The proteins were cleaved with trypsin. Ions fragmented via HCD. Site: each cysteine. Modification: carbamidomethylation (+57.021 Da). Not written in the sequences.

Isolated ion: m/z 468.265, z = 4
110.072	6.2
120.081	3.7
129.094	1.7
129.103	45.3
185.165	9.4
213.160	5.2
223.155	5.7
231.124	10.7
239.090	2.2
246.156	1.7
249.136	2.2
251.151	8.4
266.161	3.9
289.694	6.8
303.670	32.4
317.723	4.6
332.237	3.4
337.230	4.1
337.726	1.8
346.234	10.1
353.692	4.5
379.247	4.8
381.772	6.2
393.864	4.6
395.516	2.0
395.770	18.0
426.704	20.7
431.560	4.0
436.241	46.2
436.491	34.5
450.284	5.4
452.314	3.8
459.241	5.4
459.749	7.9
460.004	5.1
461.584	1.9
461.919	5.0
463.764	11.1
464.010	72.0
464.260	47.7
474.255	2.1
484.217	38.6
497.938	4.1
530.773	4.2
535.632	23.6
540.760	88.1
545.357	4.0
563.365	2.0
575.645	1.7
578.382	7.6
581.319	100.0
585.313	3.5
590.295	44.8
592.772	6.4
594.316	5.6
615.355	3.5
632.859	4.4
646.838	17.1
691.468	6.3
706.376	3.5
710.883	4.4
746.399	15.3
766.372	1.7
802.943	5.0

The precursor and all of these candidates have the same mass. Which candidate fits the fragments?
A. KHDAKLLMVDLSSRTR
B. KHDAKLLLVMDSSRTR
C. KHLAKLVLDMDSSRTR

The answer is C.

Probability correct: 0.99
Annotation: 110.072 -> immonium H, 185.165 -> internal LV-CO, 213.160 -> internal LV, 249.136 -> b2-NH3, 251.151 -> y4-H2O++, 266.161 -> b2, 289.694 -> b5++, 303.670 -> y5++, 337.230 -> b6-H2O++, 337.726 -> b6-NH3++, 346.234 -> b6++, 379.247 -> b3, 393.864 -> y10+++, 395.770 -> b7++, 426.704 -> y7++, 431.560 -> y11+++, 436.241 -> y15++++, 436.491 -> y15++++ iso1, 450.284 -> b4, 452.314 -> b8++, 463.764 -> precursor-H2O++++, 464.010 -> precursor-NH3++++, 464.260 -> precursor-NH3++++ iso1, 474.255 -> y12+++, 484.217 -> y8++, 497.938 -> y13+++, 535.632 -> y14+++, 540.760 -> y9++, 578.382 -> b5, 581.319 -> y15+++, 590.295 -> y10++, 632.859 -> b11++, 646.838 -> y11++, 691.468 -> b6, 710.883 -> y12++, 746.399 -> y13++, 802.943 -> y14++